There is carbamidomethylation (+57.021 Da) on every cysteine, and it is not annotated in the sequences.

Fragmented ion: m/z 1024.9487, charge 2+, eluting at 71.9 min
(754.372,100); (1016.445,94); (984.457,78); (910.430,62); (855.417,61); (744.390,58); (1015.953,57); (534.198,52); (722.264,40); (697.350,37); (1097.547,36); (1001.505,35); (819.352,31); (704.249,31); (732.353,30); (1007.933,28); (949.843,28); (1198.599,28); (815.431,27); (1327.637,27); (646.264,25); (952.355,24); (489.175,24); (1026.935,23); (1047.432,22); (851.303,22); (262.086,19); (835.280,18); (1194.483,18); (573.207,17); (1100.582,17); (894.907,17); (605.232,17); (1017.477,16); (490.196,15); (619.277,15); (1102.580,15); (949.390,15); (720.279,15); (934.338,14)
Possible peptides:
  TCNGTGMETIETGPFFMR [99%]
Calculated mass: 2047.8802 Da | Precursor error: +1.3 ppm | Explained intensity: 59% | Bonds covered: 9 of 17
Interpreted peaks: 697.350 [y5]; 754.372 [y6]; 855.417 [y7]; 984.457 [y8]; 1097.547 [y9]; 1198.599 [y10]; 1327.637 [y11]; 262.086 [b2]; 534.198 [b5]; 722.264 [b7]; 851.303 [b8]; 952.355 [b9]; 1194.483 [b11]; 573.207 [b6-H2O]; 704.249 [b7-H2O]; 934.338 [b9-H2O]; 1047.432 [b10-H2O]; 1015.953 [p-H2O^2+]; 1016.445 [p-NH3^2+]

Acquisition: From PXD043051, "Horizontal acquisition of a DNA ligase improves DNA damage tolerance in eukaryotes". The sample was sourced from Adineta vaga. Sample conditions: material: whole animal soluble protein extract. Digest: trypsin. Which instrument? timsTOF Pro.